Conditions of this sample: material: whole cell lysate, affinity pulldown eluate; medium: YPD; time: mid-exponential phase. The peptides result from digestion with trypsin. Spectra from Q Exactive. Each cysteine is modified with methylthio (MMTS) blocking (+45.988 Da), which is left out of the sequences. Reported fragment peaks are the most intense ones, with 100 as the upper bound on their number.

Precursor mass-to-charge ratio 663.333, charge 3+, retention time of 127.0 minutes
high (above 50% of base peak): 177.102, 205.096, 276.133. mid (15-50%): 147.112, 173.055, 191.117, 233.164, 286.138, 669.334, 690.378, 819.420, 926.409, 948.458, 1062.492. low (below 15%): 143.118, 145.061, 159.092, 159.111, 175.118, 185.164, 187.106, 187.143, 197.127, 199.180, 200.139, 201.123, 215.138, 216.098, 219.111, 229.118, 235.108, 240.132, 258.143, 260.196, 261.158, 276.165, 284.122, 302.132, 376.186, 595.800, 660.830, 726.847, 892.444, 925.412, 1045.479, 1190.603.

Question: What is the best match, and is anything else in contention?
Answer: GFAFIDFKNEEGSTNALK - firm

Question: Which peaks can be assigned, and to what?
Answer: [(145.061, "internal GS"), (147.112, "y1"), (177.102, "a2"), (191.117, "internal FA-CO"), (201.123, "internal ID-CO"), (205.096, "b2"), (216.098, "internal TN"), (219.111, "internal FA"), (229.118, "internal ID"), (233.164, "internal FI-CO"), (260.196, "y2"), (261.158, "internal FI"), (276.133, "b3"), (376.186, "internal FID"), (595.800, "y11^2"), (660.830, "y12-NH3^2"), (669.334, "y12^2"), (690.378, "y7"), (726.847, "y13^2"), (819.420, "y8"), (892.444, "y16^2"), (948.458, "y9"), (1045.479, "y10-NH3"), (1062.492, "y10"), (1190.603, "y11")]

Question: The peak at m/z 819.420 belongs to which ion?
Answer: At m/z 819.420: y8, corresponding to the last 8 residues (EGSTNALK), charge 1+.

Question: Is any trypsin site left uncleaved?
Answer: 1; cleavage was missed after K8.

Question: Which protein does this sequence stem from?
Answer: Nucleolar protein 13 (NOP13, P53883), residues 281 to 298.

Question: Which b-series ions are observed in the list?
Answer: b2 and b3.